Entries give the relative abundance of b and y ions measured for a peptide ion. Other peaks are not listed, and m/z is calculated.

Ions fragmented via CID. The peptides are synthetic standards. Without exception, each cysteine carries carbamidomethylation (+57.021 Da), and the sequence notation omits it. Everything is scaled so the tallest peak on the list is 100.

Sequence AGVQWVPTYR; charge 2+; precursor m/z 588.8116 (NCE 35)
-----
175.119 | 1 <y1>
228.134 | 7 <b3>
318.179 | 1 <y5++>
338.182 | 1 <y2>
356.193 | 10 <b4>
411.219 | 1 <y6++>
439.230 | 2 <y3>
475.248 | 23 <y7++>
524.782 | 5 <y8++>
536.283 | 100 <y4>
542.272 | 20 <b5>
553.293 | 1 <y9++>
635.351 | 35 <y5>
641.341 | 60 <b6>
738.393 | 1 <b7>
821.430 | 38 <y6>
839.441 | 1 <b8>
949.489 | 6 <y7>
1002.504 | 2 <b9>
1048.557 | 1 <y8>
1105.579 | 1 <y9>
-----

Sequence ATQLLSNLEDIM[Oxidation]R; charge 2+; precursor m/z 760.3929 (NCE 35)
-----
301.151 | 6 <b3>
322.154 | 10 <y2>
414.235 | 13 <b4>
435.238 | 10 <y3>
497.237 | 1 <y8++>
527.319 | 24 <b5>
550.265 | 52 <y4>
610.321 | 2 <y10++>
614.351 | 10 <b6>
674.350 | 15 <y11++>
679.308 | 46 <y5>
724.874 | 3 <y12++>
728.394 | 17 <b7>
792.392 | 25 <y6>
841.478 | 21 <b8>
906.435 | 35 <y7>
970.520 | 23 <b9>
993.467 | 100 <y8>
1085.547 | 8 <b10>
1106.551 | 35 <y9>
1198.631 | 8 <b11>
1219.635 | 11 <y10>
1345.667 | 7 <b12>
1347.694 | 1 <y11>
-----

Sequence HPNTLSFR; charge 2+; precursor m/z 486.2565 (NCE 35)
-----
175.119 | 4 <y1>
225.608 | 1 <b4++>
235.119 | 47 <b2>
282.150 | 1 <b5++>
312.179 | 1 <y5++>
322.187 | 3 <y2>
325.666 | 1 <b6++>
349.162 | 1 <b3>
369.201 | 1 <y6++>
399.201 | 1 <b7++>
409.219 | 34 <y3>
417.727 | 100 <y7++>
450.210 | 1 <b4>
522.303 | 5 <y4>
563.294 | 1 <b5>
623.351 | 21 <y5>
650.326 | 1 <b6>
737.394 | 64 <y6>
797.394 | 4 <b7>
834.447 | 62 <y7>
-----

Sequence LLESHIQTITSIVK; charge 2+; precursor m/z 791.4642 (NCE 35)
-----
227.175 | 1 <b2>
246.181 | 7 <y2>
356.218 | 4 <b3>
359.265 | 4 <y3>
381.242 | 1 <y7++>
411.229 | 1 <b7++>
443.250 | 3 <b4>
445.271 | 1 <y8++>
446.297 | 10 <y4>
461.753 | 1 <b8++>
501.813 | 1 <y9++>
518.295 | 4 <b9++>
547.345 | 28 <y5>
568.819 | 2 <b10++>
570.343 | 28 <y10++>
580.309 | 37 <b5>
613.859 | 43 <y11++>
660.429 | 23 <y6>
668.877 | 5 <b12++>
678.380 | 51 <y12++>
693.393 | 69 <b6>
718.411 | 6 <b13++>
734.922 | 24 <y13++>
761.477 | 40 <y7>
821.452 | 19 <b7>
889.535 | 100 <y8>
922.499 | 15 <b8>
1002.619 | 88 <y9>
1035.583 | 23 <b9>
1136.631 | 11 <b10>
1139.678 | 28 <y10>
1223.663 | 8 <b11>
1226.710 | 32 <y11>
1336.747 | 23 <b12>
1355.753 | 16 <y12>
1435.816 | 21 <b13>
1468.837 | 1 <y13>
-----

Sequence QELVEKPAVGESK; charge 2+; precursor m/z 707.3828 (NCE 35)
-----
234.145 | 18 <y2>
258.108 | 11 <b2>
344.187 | 1 <y7++>
363.187 | 1 <y3>
364.203 | 1 <b6++>
371.193 | 22 <b3>
408.235 | 2 <y8++>
420.209 | 21 <y4>
448.248 | 3 <b8++>
470.261 | 10 <b4>
472.756 | 2 <y9++>
497.782 | 1 <b9++>
519.277 | 10 <y5>
522.290 | 8 <y10++>
526.293 | 2 <b10++>
578.832 | 67 <y11++>
590.314 | 4 <y6>
590.814 | 4 <b11++>
599.304 | 12 <b5>
634.330 | 13 <b12++>
643.354 | 23 <y12++>
687.367 | 100 <y7>
727.398 | 4 <b6>
815.462 | 50 <y8>
824.451 | 1 <b7>
895.488 | 2 <b8>
944.505 | 67 <y9>
994.557 | 7 <b9>
1043.573 | 40 <y10>
1051.578 | 1 <b10>
1156.657 | 21 <y11>
1180.621 | 17 <b11>
1267.653 | 3 <b12>
1285.700 | 1 <y12>
-----

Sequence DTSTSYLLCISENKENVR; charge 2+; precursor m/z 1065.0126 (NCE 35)
-----
304.114 | 1 <b3>
388.230 | 7 <y3>
405.162 | 1 <b4>
492.194 | 1 <b5>
517.273 | 13 <y4>
624.804 | 4 <y10++>
645.368 | 9 <y5>
655.257 | 3 <b6>
681.346 | 6 <y11++>
737.888 | 12 <y12++>
759.411 | 28 <y6>
768.341 | 8 <b7>
819.419 | 18 <y13++>
862.935 | 9 <y14++>
871.401 | 3 <b15++>
881.425 | 7 <b8>
888.453 | 20 <y7>
913.459 | 13 <y15++>
928.423 | 1 <b16++>
975.485 | 100 <y8>
1007.499 | 71 <y17++>
1041.456 | 6 <b9>
1088.569 | 42 <y9>
1154.540 | 3 <b10>
1241.572 | 1 <b11>
1248.600 | 100 <y10>
1361.684 | 64 <y11>
1370.614 | 1 <b12>
1474.768 | 27 <y12>
1484.657 | 1 <b13>
1612.752 | 1 <b14>
1637.832 | 7 <y13>
1724.864 | 6 <y14>
1741.795 | 3 <b15>
1825.911 | 1 <y15>
1855.838 | 1 <b16>
1912.943 | 1 <y16>
1954.906 | 3 <b17>
-----

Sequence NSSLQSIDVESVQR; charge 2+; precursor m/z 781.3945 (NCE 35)
-----
289.114 | 2 <b3>
303.178 | 11 <y2>
402.198 | 11 <b4>
402.246 | 11 <y3>
416.712 | 1 <y7++>
473.254 | 1 <y8++>
489.278 | 52 <y4>
516.770 | 1 <y9++>
530.257 | 12 <b5>
580.799 | 3 <y10++>
617.289 | 7 <b6>
618.321 | 43 <y5>
637.341 | 5 <y11++>
680.857 | 9 <y12++>
717.389 | 22 <y6>
724.373 | 3 <y13++>
730.373 | 19 <b7>
832.416 | 100 <y7>
845.400 | 11 <b8>
944.468 | 14 <b9>
945.500 | 35 <y8>
1032.532 | 73 <y9>
1073.511 | 23 <b10>
1160.543 | 47 <b11>
1160.591 | 47 <y10>
1259.611 | 5 <b12>
1273.675 | 9 <y11>
1360.707 | 5 <y12>
1387.670 | 5 <b13>
-----

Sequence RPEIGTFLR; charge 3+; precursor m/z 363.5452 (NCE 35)
-----
175.119 | 28 <y1>
192.106 | 1 <b3++>
218.139 | 2 <y3++>
248.648 | 2 <b4++>
254.161 | 41 <b2>
268.663 | 2 <y4++>
277.158 | 6 <b5++>
288.203 | 100 <y2>
297.174 | 3 <y5++>
327.682 | 75 <b6++>
383.204 | 77 <b3>
401.216 | 9 <b7++>
418.237 | 11 <y7++>
435.271 | 11 <y3>
457.758 | 6 <b8++>
466.764 | 2 <y8++>
496.288 | 54 <b4>
536.319 | 4 <y4>
553.309 | 4 <b5>
593.341 | 2 <y5>
654.357 | 6 <b6>
706.425 | 1 <y6>
801.425 | 1 <b7>
-----

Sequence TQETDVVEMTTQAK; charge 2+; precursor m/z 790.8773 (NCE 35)
-----
230.114 | 5 <b2>
346.208 | 4 <y3>
359.156 | 9 <b3>
447.256 | 20 <y4>
454.231 | 2 <y8++>
460.204 | 8 <b4>
548.304 | 24 <y5>
575.231 | 16 <b5>
674.299 | 23 <b6>
676.324 | 5 <y12++>
679.344 | 33 <y6>
740.353 | 8 <y13++>
773.368 | 100 <b7>
808.387 | 65 <y7>
902.410 | 15 <b8>
907.455 | 74 <y8>
1006.524 | 25 <y9>
1033.451 | 14 <b9>
1121.551 | 17 <y10>
1134.498 | 12 <b10>
1222.598 | 29 <y11>
1235.546 | 4 <b11>
1351.641 | 52 <y12>
1363.605 | 8 <b12>
1434.642 | 8 <b13>
-----

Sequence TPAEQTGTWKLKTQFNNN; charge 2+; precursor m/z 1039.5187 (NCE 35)
-----
361.147 | 5 <y3>
399.187 | 9 <b4>
508.215 | 14 <y4>
527.246 | 13 <b5>
550.772 | 1 <b10++>
607.314 | 2 <b11++>
628.294 | 9 <b6>
636.274 | 7 <y5>
646.841 | 1 <y10++>
671.362 | 2 <b12++>
685.315 | 9 <b7>
697.365 | 1 <y11++>
737.321 | 20 <y6>
776.399 | 5 <y13++>
785.915 | 7 <b14++>
786.363 | 18 <b8>
840.429 | 16 <y14++>
859.449 | 38 <b15++>
865.416 | 55 <y7>
904.950 | 37 <y15++>
916.471 | 53 <b16++>
940.469 | 41 <y16++>
972.442 | 22 <b9>
973.492 | 100 <b17++>
978.500 | 39 <y8>
988.995 | 7 <y17++>
1100.537 | 22 <b10>
1106.595 | 32 <y9>
1213.621 | 53 <b11>
1292.675 | 24 <y10>
1341.716 | 69 <b12>
1393.722 | 9 <y11>
1442.764 | 17 <b13>
1450.744 | 22 <y12>
1551.791 | 14 <y13>
1570.822 | 27 <b14>
1679.850 | 4 <y14>
1717.891 | 12 <b15>
1808.893 | 2 <y15>
1831.934 | 1 <b16>
1879.930 | 1 <y16>
-----

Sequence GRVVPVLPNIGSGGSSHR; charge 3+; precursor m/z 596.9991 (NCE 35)
-----
175.119 | 1 <y1>
200.109 | 1 <y3++>
214.130 | 1 <b2>
255.163 | 1 <b5++>
272.135 | 1 <y5++>
300.646 | 2 <y6++>
304.698 | 1 <b6++>
312.178 | 2 <y2>
313.198 | 2 <b3>
344.162 | 4 <y7++>
361.240 | 8 <b7++>
372.673 | 5 <y8++>
399.210 | 3 <y3>
409.766 | 6 <b8++>
412.267 | 6 <b4>
429.215 | 5 <y9++>
466.787 | 9 <b9++>
486.236 | 5 <y10++>
486.242 | 5 <y4>
509.319 | 8 <b5>
523.329 | 29 <b10++>
534.763 | 82 <y11++>
543.263 | 12 <y5>
551.840 | 16 <b11++>
591.305 | 26 <y12++>
600.285 | 1 <y6>
608.388 | 17 <b6>
623.867 | 2 <b13++>
652.378 | 1 <b14++>
687.317 | 20 <y7>
689.365 | 9 <y14++>
695.894 | 3 <b15++>
721.472 | 100 <b7>
738.900 | 2 <y15++>
739.410 | 2 <b16++>
744.338 | 58 <y8>
788.434 | 5 <y16++>
857.422 | 8 <y9>
866.484 | 1 <y17++>
932.568 | 15 <b9>
971.465 | 4 <y10>
1045.652 | 3 <b10>
1068.518 | 11 <y11>
1102.673 | 1 <b11>
1181.602 | 1 <y12>
1189.705 | 1 <b12>
1246.727 | 1 <b13>
1303.748 | 1 <b14>
1377.723 | 1 <y14>
-----

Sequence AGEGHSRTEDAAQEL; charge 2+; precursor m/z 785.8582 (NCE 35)
-----
258.108 | 2 <b3>
261.145 | 1 <y2>
315.130 | 1 <b4>
389.203 | 2 <y3>
398.688 | 1 <b8++>
452.189 | 3 <b5>
460.240 | 2 <y4>
463.210 | 1 <b9++>
520.723 | 3 <b10++>
531.277 | 2 <y5>
539.221 | 1 <b6>
556.242 | 6 <b11++>
560.267 | 1 <y10++>
591.760 | 16 <b12++>
628.797 | 2 <y11++>
655.790 | 65 <b13++>
657.308 | 6 <y12++>
695.322 | 3 <b7>
720.311 | 100 <b14++>
750.340 | 1 <y14++>
775.347 | 1 <y7>
796.370 | 1 <b8>
876.395 | 1 <y8>
925.412 | 8 <b9>
1032.496 | 2 <y9>
1040.439 | 15 <b10>
1111.476 | 12 <b11>
1119.528 | 5 <y10>
1182.513 | 24 <b12>
1256.587 | 1 <y11>
1310.572 | 5 <b13>
1313.608 | 1 <y12>
1439.615 | 1 <b14>
1442.651 | 1 <y13>
-----